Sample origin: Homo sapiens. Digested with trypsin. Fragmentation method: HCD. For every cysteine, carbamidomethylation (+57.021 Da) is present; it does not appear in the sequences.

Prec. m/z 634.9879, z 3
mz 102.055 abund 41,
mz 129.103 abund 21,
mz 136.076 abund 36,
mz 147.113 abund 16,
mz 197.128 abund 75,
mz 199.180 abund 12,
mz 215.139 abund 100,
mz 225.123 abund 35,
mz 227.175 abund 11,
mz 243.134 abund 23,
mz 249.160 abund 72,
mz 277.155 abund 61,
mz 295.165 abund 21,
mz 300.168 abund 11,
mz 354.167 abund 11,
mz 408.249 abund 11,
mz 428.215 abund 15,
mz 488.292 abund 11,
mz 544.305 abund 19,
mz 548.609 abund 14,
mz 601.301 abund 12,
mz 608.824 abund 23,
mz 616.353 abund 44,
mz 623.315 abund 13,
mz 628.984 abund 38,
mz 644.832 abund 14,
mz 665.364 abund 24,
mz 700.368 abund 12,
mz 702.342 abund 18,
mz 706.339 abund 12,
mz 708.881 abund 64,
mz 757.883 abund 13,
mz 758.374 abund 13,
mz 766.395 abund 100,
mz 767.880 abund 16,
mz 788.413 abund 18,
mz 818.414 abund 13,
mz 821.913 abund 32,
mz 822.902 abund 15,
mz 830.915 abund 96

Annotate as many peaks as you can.
| m/z | ion |
|---|---|
| 102.055 | a(1)+ |
| 129.103 | y(1)-H2O+ |
| 147.113 | y(1)+ |
| 215.139 | a(2)+ |
| 225.123 | b(2)-H2O+ |
| 243.134 | b(2)+ |
| 300.168 | y(5)-NH3++ |
| 354.167 | b(3)-H2O+ |
| 488.292 | y(4)+ |
| 544.305 | y(9)++ |
| 608.824 | y(10)++ |
| 616.353 | y(5)+ |
| 628.984 | precursor-H2O+++ |
| 665.364 | y(11)++ |
| 700.368 | y(12)-NH3++ |
| 708.881 | y(12)++ |
| 757.883 | y(13)-NH3++ |
| 766.395 | y(13)++ |
| 818.414 | y(7)+ |
| 821.913 | y(14)-H2O++ |
| 830.915 | y(14)++ |

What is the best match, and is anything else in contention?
{"ELEDSLERISDQGQRK": "firm, 99%"}

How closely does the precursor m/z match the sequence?
The theoretical m/z is 634.9887, which gives an error of -1.3 ppm.

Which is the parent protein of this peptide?
Huntingtin-interacting protein 1 (HIP1, O00291), residues 512 to 527.

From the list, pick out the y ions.
y1, y4, y5, y7, y9, y10, y11, y12, y13 and y14.

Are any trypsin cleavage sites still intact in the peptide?
Yes; the enzyme missed 2, after R8 and R15.